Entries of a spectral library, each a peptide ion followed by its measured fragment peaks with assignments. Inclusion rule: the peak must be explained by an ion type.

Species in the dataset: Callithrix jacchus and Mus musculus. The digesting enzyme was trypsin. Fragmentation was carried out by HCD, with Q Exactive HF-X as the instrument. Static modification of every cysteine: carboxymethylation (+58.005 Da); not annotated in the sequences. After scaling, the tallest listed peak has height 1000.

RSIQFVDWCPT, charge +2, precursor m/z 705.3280
101.071 (83) [imm Q], 102.055 (62) [y1-H2O], 120.081 (402) [imm F], 159.091 (235) [imm W], 199.107 (97) [y2-H2O], 217.118 (1000) [y2]
378.132 (51) [y3], 485.280 (38) [b4], 632.346 (52) [b5], 731.418 (68) [b6], 846.446 (313) [b7], 1032.525 (107) [b8]
1165.542 (203) [a9], 1193.534 (229) [b9]
Estimated probability: 99%

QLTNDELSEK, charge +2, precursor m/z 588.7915
84.045 (265) [imm E-H2O], 84.081 (583) [imm K-NH3], 86.097 (969) [imm L/I], 87.055 (82) [imm N], 101.071 (214) [a1], 102.055 (180) [imm E]
129.102 (1000) [y1-H2O], 130.086 (214) [y1-NH3], 147.113 (507) [y1], 214.155 (236) [a2], 224.139 (211) [b2-H2O], 225.123 (106) [b2-NH3]
242.149 (181) [b2], 258.145 (196) [y2-H2O], 276.160 (151) [y2], 326.172 (98) [b3-NH3], 329.182 (118) [int. LTN], 363.185 (264) [y3]
476.268 (80) [y4], 555.238 (55) [b5-NH3], 605.306 (76) [y5], 683.292 (75) [b6-H2O], 720.332 (148) [y6], 834.379 (111) [y7]
935.433 (216) [y8]
Estimated probability: 99%